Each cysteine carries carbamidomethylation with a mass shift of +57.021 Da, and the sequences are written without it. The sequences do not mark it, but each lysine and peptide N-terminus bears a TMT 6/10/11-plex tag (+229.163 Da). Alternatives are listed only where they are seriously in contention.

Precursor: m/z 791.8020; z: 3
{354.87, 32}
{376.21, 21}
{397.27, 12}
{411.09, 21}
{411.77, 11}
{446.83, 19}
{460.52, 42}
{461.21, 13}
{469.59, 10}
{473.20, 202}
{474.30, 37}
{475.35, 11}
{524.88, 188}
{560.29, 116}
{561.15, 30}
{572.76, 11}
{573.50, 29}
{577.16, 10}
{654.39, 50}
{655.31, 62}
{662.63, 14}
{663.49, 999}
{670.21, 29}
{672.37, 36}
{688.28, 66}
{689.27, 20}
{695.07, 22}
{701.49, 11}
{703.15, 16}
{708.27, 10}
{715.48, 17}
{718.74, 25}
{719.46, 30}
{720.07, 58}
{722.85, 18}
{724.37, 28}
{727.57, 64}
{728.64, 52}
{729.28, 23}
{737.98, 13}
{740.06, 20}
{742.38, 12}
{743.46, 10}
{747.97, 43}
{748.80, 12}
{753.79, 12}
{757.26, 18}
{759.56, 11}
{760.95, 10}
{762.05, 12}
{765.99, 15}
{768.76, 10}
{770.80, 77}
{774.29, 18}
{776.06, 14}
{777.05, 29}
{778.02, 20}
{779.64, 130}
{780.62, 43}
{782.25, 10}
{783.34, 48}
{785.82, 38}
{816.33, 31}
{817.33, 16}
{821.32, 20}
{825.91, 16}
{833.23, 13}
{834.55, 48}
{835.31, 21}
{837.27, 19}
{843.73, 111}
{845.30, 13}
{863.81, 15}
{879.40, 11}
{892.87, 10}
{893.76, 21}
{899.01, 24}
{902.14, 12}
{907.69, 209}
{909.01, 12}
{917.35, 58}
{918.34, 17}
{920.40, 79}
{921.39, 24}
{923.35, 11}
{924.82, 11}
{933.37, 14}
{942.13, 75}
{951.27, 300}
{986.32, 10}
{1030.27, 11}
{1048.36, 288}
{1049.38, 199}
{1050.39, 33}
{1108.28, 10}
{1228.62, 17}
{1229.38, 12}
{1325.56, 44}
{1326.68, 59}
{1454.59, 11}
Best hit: LLHDLVQPPTITQQSPK (prob. 99%)
PTMs: only the fixed ones; Molecular formula: C102[13C]8H183N25[15N]2O30; Bonds covered: 10 of 16; Protein: Isoform 5 of Neuronal cell adhesion molecule (Nrcam, Q810U4-5); Protein positions: 38-54; Measured neutral mass: 2372.384 Da; Order taken from the database: L1-L5, P8-T10
Marked peaks:
m/z 376.21: y1
m/z 411.09: b5++
m/z 473.20: y2
m/z 474.30: y2 M+1
m/z 524.88: b7++
m/z 560.29: y3
m/z 561.15: y3 M+1
m/z 663.49: y10++
m/z 670.21: y4-H2O
m/z 672.37: b10++
m/z 688.28: y4
m/z 689.27: y4 M+1
m/z 779.64: b12++
m/z 816.33: y5
m/z 817.33: y5 M+1
m/z 821.32: b5
m/z 843.73: b13++
m/z 907.69: b14++
m/z 917.35: y6
m/z 918.34: y6 M+1
m/z 920.40: b6
m/z 921.39: b6 M+1
m/z 951.27: b15++
m/z 1048.36: b7
m/z 1049.38: b7 M+1

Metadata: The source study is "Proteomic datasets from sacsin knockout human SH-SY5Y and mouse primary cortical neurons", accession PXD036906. Sample: Mus musculus. Enzymatic digestion was performed using trypsin. For these spectra the fragmentation method was CID. Fragment masses are of low resolution, good to about 0.5 m/z.